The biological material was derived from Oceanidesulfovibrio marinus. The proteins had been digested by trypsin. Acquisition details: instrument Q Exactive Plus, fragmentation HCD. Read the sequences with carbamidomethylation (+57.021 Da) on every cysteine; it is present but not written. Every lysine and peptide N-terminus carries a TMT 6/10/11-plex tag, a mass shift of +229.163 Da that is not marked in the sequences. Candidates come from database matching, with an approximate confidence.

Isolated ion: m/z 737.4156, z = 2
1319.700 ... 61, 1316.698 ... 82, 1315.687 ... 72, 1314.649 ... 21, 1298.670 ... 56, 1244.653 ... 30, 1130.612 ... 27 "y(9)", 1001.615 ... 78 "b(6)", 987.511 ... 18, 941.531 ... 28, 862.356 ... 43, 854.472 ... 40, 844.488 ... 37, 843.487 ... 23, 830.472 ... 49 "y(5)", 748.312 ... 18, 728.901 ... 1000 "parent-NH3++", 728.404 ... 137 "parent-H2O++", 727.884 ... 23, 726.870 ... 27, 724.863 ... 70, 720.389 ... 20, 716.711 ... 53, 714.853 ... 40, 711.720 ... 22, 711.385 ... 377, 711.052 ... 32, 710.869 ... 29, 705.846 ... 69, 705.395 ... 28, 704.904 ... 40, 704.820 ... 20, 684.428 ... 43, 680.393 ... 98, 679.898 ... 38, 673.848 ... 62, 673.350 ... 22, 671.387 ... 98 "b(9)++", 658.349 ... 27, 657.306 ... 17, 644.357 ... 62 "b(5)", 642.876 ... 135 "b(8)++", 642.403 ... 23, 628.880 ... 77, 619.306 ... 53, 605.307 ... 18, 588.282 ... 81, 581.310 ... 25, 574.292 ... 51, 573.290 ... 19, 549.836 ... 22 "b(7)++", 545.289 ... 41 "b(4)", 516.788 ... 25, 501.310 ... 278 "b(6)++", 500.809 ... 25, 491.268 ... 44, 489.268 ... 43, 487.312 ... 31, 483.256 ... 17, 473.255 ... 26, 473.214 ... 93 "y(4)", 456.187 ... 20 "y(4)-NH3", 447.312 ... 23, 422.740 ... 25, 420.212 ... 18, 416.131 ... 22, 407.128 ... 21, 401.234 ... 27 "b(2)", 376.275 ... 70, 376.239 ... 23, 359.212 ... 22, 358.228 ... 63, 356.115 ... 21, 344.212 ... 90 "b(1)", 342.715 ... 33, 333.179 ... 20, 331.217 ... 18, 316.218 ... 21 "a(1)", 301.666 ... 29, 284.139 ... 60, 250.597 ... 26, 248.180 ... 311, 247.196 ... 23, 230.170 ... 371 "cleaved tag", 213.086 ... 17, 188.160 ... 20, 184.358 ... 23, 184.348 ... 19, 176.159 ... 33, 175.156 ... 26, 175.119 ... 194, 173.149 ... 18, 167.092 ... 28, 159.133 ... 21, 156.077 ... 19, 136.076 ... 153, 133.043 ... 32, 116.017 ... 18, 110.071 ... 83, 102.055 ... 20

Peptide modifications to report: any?
No, nothing to report.

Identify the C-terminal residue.
N = asparagine.

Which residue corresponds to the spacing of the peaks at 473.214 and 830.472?
The spacing of 357.258 matches lysine (K) with a TMT 6/10/11-plex tag, whose residue mass is 357.258.

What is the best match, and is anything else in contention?
NGGSVKPWGN (confident, 99%)

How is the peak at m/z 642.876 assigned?
That peak, m/z 642.876, is b(8)++: the first 8 residues (NGGSVKPW), charge 2+.